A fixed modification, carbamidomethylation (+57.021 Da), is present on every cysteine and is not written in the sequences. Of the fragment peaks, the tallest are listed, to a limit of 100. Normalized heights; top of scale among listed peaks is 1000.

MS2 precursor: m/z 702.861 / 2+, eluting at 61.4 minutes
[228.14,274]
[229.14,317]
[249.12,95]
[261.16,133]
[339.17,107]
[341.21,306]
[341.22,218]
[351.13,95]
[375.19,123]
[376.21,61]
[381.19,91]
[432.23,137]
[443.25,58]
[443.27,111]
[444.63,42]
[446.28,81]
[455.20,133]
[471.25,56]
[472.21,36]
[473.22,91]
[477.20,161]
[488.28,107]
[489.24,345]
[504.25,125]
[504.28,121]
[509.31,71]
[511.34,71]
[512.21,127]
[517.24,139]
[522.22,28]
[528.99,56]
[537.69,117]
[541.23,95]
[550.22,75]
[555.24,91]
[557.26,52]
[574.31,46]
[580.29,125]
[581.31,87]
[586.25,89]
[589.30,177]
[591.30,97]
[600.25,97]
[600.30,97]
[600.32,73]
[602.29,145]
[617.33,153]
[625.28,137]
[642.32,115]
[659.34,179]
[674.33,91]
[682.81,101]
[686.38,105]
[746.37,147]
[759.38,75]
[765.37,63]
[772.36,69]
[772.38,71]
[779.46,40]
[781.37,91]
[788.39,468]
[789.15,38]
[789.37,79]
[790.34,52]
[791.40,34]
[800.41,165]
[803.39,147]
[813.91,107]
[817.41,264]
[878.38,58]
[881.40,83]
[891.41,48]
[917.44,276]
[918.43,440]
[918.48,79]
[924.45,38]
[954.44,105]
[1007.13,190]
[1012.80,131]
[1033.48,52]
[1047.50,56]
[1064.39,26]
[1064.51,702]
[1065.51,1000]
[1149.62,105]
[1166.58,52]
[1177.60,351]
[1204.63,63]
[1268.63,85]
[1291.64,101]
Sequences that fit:
1) INIFEEAVNNNK (99%)
Modified residues: none; Formula: C61H97N17O21; Monoisotopic mass: 1403.7045 Da; Explained intensity: 36%; Backbone bonds with an ion: 10 of 11; Precursor neutral mass: 1403.707 Da; Order taken from the database: N11-K12
Fragment matches: 261.16 y2, 375.19 y3, 489.24 y4, 788.39 y7, 917.44 y8, 1064.51 y9, 1177.60 y10, 589.30 y10++, 1291.64 y11, 228.14 b2, 341.22 b3, 488.28 b4, 617.33 b5, 746.37 b6, 817.41 b7, 472.21 y4-NH3, 642.32 y6-NH3, 580.29 y10-H2O++, 600.30 b5-NH3, 504.25 int(NIFE)

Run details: Organism: Flavobacterium johnsoniae. The enzyme used for digestion was trypsin. Instrument of acquisition: timsTOF Pro.